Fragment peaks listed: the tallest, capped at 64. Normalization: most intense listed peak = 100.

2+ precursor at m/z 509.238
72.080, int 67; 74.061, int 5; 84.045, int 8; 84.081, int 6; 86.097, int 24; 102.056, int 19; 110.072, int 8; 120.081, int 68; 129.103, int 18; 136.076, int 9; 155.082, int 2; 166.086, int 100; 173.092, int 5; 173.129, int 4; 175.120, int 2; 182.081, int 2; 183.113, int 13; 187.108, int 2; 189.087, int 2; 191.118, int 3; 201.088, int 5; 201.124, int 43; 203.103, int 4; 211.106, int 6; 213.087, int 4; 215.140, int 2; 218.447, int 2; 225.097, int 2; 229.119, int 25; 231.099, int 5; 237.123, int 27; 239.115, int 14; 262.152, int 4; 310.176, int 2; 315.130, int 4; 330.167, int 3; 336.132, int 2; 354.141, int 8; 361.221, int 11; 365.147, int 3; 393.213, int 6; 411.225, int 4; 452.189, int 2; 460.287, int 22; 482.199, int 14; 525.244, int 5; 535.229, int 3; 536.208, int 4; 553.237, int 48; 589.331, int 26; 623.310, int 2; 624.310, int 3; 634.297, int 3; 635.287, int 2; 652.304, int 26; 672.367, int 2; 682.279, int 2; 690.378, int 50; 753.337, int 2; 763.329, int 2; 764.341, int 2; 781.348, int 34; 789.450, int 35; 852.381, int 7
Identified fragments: 166.086: y1 +F | 237.123: y2 +A | 239.115: b2 +TH | 354.141: b3 +D | 482.199: b4 +Q | 553.237: b5 +A | 652.304: b6 +V | 781.348: b7 +E | 852.381: b8 +A | 336.132: b3-H2O | 535.229: b5-H2O | 536.208: b5-NH3 | 634.297: b6-H2O | 74.061: a1 | 525.244: a5 | 624.310: a6 | 173.092: int. EA-CO | 201.088: int. EA | 201.124: int. VE-CO | 211.106: int. VE-H2O | 229.119: int. VE | 315.130: int. DQA | 452.189: int. HDQA | 72.080: imm V | 84.045: imm E-H2O | 102.056: imm E | 110.072: imm H | 120.081: imm F
Sequences that fit:
- THDQAVEAF | 0.99
Modifications: none; Formula: C44H64N12O16; Theoretical neutral mass: 1016.4563 Da; Share of listed intensity explained: 66%; Source protein: E3 ubiquitin-protein ligase PDZRN3 (PDZRN3, Q9UPQ7); Position in protein: 316-324; Organism: Homo sapiens

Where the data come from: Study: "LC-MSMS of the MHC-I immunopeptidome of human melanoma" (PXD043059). The sample was sourced from Homo sapiens. The sample: extract: MHC class I immunoprecipitated peptides. Prep note: protease digestion skipped. Acquisition instrument: orbitrap.